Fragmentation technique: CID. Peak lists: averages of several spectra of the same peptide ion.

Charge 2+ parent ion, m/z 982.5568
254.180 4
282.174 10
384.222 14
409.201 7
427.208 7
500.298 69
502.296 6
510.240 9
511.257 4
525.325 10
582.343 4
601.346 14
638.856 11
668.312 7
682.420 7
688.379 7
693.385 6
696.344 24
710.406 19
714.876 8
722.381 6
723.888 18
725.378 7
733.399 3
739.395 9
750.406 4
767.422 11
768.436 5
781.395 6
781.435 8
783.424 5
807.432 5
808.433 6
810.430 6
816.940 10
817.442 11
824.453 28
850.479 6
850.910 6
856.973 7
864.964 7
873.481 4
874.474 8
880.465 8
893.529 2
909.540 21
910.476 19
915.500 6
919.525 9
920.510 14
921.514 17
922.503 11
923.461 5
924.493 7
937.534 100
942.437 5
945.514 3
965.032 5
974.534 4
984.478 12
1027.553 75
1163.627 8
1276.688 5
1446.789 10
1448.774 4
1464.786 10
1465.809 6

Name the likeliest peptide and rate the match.
1. VVVLNGQGGIPELSTPAITV | 99%

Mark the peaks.
b10 (937.53) | y10 (1027.55) | y5 (500.30) | b9 (824.45) | a10 (909.54) | b7 (710.41) | int VLNG (384.22) | b10-NH3 (920.51) | y6 (601.35) | b8 (767.42) | b15 (1464.79) | b5 (525.33) | int PAI (282.17) | b15-H2O (1446.79) | b10-H2O (919.53) | b12 (1163.63) | y7 (688.38) | a7 (682.42) | int PELS (427.21) | b7-NH3 (693.39) | b15 13C (1465.81) | b9-NH3 (807.43) | b8 13C (768.44) | b13 (1276.69) | b8-NH3 (750.41) | b6 (582.34)

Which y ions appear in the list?
y5, y6, y7 and y10.